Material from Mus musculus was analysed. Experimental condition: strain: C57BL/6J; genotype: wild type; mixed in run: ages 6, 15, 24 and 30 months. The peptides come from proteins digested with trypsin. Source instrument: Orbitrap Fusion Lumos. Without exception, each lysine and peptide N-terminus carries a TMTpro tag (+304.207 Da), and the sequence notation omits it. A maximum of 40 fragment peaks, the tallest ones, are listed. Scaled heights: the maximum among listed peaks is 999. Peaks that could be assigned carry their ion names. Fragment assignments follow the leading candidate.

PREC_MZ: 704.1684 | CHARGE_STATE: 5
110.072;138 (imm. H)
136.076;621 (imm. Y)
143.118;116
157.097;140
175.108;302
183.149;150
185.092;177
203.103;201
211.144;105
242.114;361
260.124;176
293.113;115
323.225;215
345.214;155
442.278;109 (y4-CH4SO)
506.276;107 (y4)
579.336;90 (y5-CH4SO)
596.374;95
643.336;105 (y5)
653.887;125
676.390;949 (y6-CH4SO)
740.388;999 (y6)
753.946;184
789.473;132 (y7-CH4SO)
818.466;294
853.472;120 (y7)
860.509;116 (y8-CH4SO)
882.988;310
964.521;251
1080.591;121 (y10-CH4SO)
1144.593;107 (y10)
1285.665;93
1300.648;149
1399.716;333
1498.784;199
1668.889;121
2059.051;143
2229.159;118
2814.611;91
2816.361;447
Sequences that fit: {"TTGIVLDSGDGVTHNVPIYEGYALPHAIM(ox)R": "60%"}
Observed mass: 3515.806 Da